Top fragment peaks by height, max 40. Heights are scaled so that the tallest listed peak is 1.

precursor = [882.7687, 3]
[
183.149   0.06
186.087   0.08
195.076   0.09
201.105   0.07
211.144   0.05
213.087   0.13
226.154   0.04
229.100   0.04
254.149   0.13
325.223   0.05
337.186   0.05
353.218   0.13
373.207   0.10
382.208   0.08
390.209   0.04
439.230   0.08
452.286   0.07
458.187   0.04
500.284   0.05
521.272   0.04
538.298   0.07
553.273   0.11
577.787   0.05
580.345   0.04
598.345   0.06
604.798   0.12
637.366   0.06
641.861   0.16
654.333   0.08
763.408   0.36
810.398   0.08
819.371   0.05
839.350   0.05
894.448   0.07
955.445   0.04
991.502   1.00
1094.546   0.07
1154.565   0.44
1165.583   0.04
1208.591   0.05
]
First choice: NAPGVVVQDDVANNVYPMPIYASGR, 0.99
Modifications: none
Molecular formula: C116H180N32O37S
Explained intensity: 73%
Bond coverage: 12 of 24
Species: Acetivibrio thermocellus
Neutral mass: 2645.284 Da
Fragment assignments: 991.502 y9; 1154.565 y10; 763.408 y7; 254.149 int PGV; 353.218 int PGVV; 553.273 y5; 439.230 b5; 382.208 y7++; 186.087 b2; 201.105 int PM-CO; 1094.546 b11; 538.298 b6; 452.286 int PGVVV; 894.448 y8; 637.366 b7; 183.149 int PI-CO; 577.787 y10++; 211.144 int PI; 580.345 int PGVVVQ; 229.100 int PM; 1165.583 b12; 458.187 int VQDD; 521.272 b6-NH3; 390.209 y4

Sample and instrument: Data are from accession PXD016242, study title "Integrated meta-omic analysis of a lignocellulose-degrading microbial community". Cells separated from substrate by centrifugation, bead-beating lysis, SDS-PAGE with each lane cut into 16 slices, in-gel trypsin digestion, C18 desalting; nanoLC-MS/MS on Q Exactive, 90 min gradient, data-dependent top-10, label-free quantification. The sample: organism: SEM1b microbial consortium (Ruminiclostridium thermocellum, Coprothermobacter proteolyticus, Methanothermobacter thermautotrophicus and others); material: cells from culture; medium: spruce cellulose medium; time: 18 h. The peptides come from proteins digested with trypsin. For these measurements the instrument was Q Exactive and fragmentation was done by HCD.